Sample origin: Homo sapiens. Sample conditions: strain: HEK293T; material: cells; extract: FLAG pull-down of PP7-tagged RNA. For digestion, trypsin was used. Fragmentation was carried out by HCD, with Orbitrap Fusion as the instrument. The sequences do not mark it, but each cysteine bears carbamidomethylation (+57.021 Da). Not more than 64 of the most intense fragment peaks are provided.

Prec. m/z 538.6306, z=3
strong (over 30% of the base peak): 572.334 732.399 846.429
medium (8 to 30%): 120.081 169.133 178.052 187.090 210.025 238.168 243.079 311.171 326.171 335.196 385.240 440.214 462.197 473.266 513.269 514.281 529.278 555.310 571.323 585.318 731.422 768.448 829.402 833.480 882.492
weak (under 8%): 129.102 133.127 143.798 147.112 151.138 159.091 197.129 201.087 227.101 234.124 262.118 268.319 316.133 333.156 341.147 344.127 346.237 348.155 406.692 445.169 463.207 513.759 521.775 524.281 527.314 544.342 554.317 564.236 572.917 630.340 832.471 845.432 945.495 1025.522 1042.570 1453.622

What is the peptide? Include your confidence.
K[Label:2H(4)]NPEVPVNFAEFSK[Label:2H(4)]
Reliability: very high

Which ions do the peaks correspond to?
Imm-F (120.081), y1-H2O (133.127), y1 (151.138), VP-CO internal (169.133), VP internal (197.129), AE internal (201.087), PE internal (227.101), NF-CO internal (234.124), y2 (238.168), NF internal (262.118), PVN internal (311.171), PEV internal (326.171), NFA internal (333.156), b6 2+ (335.196), NPE internal (341.147), FAE internal (348.155), y3 (385.240), NPEV internal (440.214), NFAE internal (462.197), b4 (473.266), y9-NH3 2+ (513.269), y4 (514.281), y9 2+ (521.775), PVNFA internal (529.278), a5 (544.342), b5-H2O (554.317), b5-NH3 (555.310), y10 2+ (571.323), b5 (572.334), y5 (585.318), y6 (732.399), b7 (768.448), y7-NH3 (829.402), y7 (846.429), b8 (882.492), y8 (945.495), y9-NH3 (1025.522)

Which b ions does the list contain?
b4, b5, b6, b7 and b8.